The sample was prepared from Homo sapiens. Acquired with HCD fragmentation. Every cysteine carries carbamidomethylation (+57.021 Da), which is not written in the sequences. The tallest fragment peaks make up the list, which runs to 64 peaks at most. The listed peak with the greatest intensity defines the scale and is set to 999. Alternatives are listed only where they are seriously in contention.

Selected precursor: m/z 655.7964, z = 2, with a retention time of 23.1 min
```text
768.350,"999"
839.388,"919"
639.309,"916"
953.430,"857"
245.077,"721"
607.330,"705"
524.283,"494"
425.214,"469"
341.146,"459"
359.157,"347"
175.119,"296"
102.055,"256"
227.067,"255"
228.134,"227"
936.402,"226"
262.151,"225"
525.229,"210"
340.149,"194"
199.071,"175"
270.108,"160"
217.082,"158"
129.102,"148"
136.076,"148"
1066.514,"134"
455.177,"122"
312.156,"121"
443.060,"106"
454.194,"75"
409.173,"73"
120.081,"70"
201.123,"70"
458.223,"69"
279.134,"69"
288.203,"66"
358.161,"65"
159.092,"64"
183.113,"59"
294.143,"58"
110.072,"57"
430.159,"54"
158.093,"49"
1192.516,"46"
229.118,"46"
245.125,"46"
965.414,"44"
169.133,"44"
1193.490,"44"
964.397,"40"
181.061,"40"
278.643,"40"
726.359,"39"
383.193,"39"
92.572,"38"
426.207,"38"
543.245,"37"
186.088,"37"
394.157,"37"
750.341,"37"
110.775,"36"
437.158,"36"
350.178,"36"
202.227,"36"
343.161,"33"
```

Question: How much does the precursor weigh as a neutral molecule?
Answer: Subtract 1.00728 from the m/z and multiply the result by 2: 1309.578 Da.

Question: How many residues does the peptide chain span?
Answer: 11 residues long.

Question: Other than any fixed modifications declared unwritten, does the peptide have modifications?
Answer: No reportable modification.

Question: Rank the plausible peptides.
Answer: EDLNAEDVYSR
Reliability: 99%

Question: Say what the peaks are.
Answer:
- a1, 102.055
- Y immonium, 136.076
- y1-NH3, 158.093
- y1, 175.119
- int. NA, 186.088
- int. DL-CO, 201.123
- a2, 217.082
- b2-H2O, 227.067
- int. LN, 228.134
- int. DL, 229.118
- b2, 245.077
- y2-NH3, 245.125
- y2, 262.151
- b3-H2O, 340.149
- int. DLN, 343.161
- b3, 358.161
- y3, 425.214
- int. NAED, 430.159
- b4-H2O, 454.194
- b4-NH3, 455.177
- y4, 524.283
- b5-H2O, 525.229
- b5, 543.245
- y5, 639.309
- y6-H2O, 750.341
- y6, 768.350
- y7, 839.388
- y8-NH3, 936.402
- y8, 953.430
- y9, 1066.514

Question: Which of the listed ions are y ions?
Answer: y1, y2, y3, y4, y5, y6, y7, y8 and y9.

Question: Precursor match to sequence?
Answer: The calculated m/z is 655.7966, so the error is -0.3 ppm.